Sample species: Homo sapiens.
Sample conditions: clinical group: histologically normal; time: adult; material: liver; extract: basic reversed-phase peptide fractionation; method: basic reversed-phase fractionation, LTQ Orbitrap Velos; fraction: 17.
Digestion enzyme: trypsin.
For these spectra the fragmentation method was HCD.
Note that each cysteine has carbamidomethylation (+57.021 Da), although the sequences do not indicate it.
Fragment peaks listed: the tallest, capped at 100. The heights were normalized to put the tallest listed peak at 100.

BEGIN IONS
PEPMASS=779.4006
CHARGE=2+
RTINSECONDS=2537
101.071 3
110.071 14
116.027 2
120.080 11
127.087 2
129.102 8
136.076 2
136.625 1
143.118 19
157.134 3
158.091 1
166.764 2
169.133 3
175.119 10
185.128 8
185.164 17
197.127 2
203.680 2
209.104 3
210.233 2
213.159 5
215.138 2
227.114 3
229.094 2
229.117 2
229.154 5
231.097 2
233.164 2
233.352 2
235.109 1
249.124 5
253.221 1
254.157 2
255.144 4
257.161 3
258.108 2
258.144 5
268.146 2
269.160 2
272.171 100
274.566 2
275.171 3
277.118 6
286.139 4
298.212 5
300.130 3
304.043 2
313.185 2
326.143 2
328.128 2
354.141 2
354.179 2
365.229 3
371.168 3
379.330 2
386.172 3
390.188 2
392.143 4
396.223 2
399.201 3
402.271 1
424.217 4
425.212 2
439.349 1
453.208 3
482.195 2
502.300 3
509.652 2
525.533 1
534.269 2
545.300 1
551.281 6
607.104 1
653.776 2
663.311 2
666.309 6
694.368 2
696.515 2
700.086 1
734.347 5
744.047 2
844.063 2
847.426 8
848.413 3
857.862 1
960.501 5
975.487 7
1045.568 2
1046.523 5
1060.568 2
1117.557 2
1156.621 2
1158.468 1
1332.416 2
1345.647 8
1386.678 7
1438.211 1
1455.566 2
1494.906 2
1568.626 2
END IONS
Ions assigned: 175.119: y1, 272.171: y2, 534.269: y4, 663.311: y5, 734.347: y6, 847.426: y7, 424.217: y7^2+, 975.487: y8, 1046.523: y9, 1117.557: y10, 1345.647: y13, 213.159: b2, 158.091: y1-NH3, 255.144: y2-NH3, 185.164: a2, 157.134: int. LA-CO, 185.128: int. LA, 229.094: int. GGN, 249.124: int. Q[Deamidated]F-CO, 277.118: int. Q[Deamidated]F, 300.130: int. GGNA, 313.185: int. AQL, 392.143: int. Q[Deamidated]FD, 101.071: Q immonium, 120.080: F immonium
Candidate sequences:
1. IVGGNAAQLAQ[Deamidated]FDPR (prob. 99%)
Molecular formula: C68H108N20O22; Calculated monoisotopic mass: 1556.7947 Da; Bonds covered: 10 of 14; Species: Homo sapiens